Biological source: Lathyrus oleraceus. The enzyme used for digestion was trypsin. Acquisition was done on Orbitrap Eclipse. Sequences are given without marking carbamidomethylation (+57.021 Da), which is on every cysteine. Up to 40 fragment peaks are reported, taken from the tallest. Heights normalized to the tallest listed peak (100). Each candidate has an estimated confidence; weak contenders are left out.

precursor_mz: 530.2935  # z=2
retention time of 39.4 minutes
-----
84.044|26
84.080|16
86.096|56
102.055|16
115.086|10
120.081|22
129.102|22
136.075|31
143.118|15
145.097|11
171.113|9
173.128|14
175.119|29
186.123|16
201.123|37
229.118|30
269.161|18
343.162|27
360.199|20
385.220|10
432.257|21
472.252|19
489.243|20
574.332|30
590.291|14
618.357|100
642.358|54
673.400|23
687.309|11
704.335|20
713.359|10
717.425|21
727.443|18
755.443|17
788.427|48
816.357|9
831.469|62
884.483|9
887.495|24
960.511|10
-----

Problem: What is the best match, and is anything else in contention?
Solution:
- VENVSVSLGR - 99%

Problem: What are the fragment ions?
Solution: [(175.119, "y1"), (432.257, "y4"), (618.357, "y6"), (717.425, "y7"), (831.469, "y8"), (960.511, "y9"), (229.118, "b2"), (343.162, "b3"), (201.123, "a2"), (143.118, "internal LG-CO"), (171.113, "internal LG"), (84.044, "E-H2O immonium"), (86.096, "L/I immonium"), (102.055, "E immonium")]
Apparently also in the isolation window: RLDSIGLENTEANR (3+, m/z 529.94): y3 360.199, b3 385.220, b4 472.252, y4 489.243, y5 590.291, b6 642.358, y6 704.335, b7 755.443, b8 884.483